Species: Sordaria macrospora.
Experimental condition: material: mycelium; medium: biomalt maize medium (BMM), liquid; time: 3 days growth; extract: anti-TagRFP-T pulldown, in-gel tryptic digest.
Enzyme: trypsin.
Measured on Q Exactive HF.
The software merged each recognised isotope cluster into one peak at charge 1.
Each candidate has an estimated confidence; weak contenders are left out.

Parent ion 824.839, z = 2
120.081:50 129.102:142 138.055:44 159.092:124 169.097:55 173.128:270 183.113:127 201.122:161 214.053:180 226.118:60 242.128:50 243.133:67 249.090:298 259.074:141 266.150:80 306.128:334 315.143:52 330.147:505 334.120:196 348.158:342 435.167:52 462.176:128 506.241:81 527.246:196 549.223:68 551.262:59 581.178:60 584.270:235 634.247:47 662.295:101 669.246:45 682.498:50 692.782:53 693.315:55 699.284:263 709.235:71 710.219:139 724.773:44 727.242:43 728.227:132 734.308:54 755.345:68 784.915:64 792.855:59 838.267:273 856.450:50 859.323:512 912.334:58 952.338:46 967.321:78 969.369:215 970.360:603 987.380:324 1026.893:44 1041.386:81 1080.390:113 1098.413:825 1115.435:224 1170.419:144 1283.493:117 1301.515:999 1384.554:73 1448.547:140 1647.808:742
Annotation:
y10	1301.515
y9-NH3	1098.413
y8-NH3	970.360
y7	859.323
b3-H2O	330.147
b3	348.158
int. M[Oxidation]W-CO	306.128
y8	987.380
int. TM[Oxidation]	249.090
a2	173.128
y6	699.284
y5	584.270
y9	1115.435
y8-H2O	969.369
y4	527.246
int. M[Oxidation]W	334.120
b2	201.122
y11	1448.547
int. M[Oxidation]WQ	462.176
b2-H2O	183.113
imm. W	159.092
y10-H2O	1283.493
b5	662.295
y11-CH4SO	1384.554
y9-H2O 2+	549.223
y2-H2O	243.133
y11-CH4SO 2+	692.782
int. TM[Oxidation]W	435.167
int. WQ	315.143
y11 2+	724.773
Proposed sequence: VTM[Oxidation]WQQC[Carbamidomethyl]DGHEEL (confident)
Mods: oxidation on M3 and carbamidomethylation on C7 | Calculated mass: 1647.6657 Da | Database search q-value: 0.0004 | Protein's organism: Sordaria macrospora | Measured neutral mass: 1647.663 Da | Residues whose order the peaks leave open: V1-T2, H10-L13